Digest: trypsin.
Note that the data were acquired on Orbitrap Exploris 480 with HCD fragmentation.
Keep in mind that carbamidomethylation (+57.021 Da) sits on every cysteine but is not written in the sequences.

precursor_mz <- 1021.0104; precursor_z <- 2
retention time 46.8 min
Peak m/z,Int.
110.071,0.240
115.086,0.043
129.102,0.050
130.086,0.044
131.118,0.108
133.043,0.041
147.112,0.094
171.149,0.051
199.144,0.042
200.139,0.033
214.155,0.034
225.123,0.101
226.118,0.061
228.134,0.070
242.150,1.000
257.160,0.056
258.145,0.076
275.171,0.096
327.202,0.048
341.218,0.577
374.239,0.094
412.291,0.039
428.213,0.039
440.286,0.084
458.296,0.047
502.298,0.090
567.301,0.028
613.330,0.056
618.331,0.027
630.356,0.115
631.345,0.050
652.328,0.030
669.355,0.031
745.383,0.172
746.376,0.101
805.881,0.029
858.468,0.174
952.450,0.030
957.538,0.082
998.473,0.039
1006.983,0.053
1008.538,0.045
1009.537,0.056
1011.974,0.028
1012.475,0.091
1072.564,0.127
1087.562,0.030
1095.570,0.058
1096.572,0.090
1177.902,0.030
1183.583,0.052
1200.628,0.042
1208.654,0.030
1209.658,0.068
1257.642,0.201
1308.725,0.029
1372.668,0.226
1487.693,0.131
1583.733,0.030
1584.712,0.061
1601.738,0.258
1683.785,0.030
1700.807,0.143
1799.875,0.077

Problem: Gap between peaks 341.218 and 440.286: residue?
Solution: The residue matching the gap of 99.068 is valine (V), residue mass 99.068.

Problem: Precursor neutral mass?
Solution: 2040.006 Da, found by subtracting 1.00728 from the m/z and multiplying the difference by 2.

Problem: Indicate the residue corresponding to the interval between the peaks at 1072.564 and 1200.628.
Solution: Observed difference: 128.064. Matching residue: glutamine (Q). Residue mass: 128.059.

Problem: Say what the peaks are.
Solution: 129.10 -> y1-H2O | 130.09 -> y1-NH3 | 147.11 -> y1 | 171.15 -> int. VV-CO | 199.14 -> int. VV | 200.14 -> int. QV-CO | 214.16 -> a2 | 225.12 -> b2-NH3 | 228.13 -> int. QV | 242.15 -> b2 | 257.16 -> y2-H2O | 258.15 -> y2-NH3 | 275.17 -> y2 | 327.20 -> int. QVV | 341.22 -> b3 | 374.24 -> y3 | 412.29 -> a4 | 428.21 -> int. VVND | 440.29 -> b4 | 502.30 -> y4 | 613.33 -> y5-NH3 | 630.36 -> y5 | 652.33 -> b6-NH3 | 669.36 -> b6 | 745.38 -> y6 | 858.47 -> y7 | 957.54 -> y8 | 1072.56 -> y9 | 1183.58 -> y10-NH3 | 1200.63 -> y10 | 1257.64 -> y11 | 1372.67 -> y12 | 1487.69 -> y13 | 1583.73 -> y14-H2O | 1584.71 -> y14-NH3 | 1601.74 -> y14 | 1683.79 -> y15-NH3 | 1700.81 -> y15 | 1799.88 -> y16

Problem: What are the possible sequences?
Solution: IQVVNDN(+0.98)GQN(+0.98)VLDQQVQK (confidence 98%)

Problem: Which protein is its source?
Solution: Cruciferin CRU1 (CRU1, P33525, Brassica napus), residues 400 to 417 (shared; other genes: 10).

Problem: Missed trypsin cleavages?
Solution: No.

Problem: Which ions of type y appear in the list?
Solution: y1, y2, y3, y4, y5, y6, y7, y8, y9, y10, y11, y12, y13, y14, y15 and y16.